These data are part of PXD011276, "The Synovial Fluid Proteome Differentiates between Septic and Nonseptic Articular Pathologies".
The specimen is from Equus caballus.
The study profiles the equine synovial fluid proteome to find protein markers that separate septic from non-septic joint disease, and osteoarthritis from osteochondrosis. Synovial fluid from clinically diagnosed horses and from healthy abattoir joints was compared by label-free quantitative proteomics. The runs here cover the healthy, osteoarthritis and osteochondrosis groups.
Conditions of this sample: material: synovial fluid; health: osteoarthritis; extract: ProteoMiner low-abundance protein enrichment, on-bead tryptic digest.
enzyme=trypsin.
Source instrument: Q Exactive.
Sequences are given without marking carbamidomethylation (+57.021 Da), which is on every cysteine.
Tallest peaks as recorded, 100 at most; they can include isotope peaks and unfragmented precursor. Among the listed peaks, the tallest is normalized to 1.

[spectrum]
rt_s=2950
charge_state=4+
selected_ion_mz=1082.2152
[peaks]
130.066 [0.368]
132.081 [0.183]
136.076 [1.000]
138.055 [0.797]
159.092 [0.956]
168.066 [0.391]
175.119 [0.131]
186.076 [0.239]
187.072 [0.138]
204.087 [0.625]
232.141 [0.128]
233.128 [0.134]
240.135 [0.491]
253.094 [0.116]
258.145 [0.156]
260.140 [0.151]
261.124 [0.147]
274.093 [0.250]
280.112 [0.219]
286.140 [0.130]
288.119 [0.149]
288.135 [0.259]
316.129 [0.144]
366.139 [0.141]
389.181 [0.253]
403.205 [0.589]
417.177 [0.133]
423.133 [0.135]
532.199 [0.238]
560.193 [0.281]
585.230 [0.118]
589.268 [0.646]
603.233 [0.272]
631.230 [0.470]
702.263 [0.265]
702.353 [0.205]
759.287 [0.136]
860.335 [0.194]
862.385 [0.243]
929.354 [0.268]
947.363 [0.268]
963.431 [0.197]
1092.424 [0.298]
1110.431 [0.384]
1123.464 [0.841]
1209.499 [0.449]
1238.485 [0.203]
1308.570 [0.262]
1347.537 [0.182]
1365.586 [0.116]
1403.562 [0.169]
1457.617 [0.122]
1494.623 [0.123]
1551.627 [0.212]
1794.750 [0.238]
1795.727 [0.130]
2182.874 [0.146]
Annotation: none made
Peptide call: unknown
Neutral mass: 4324.832 Da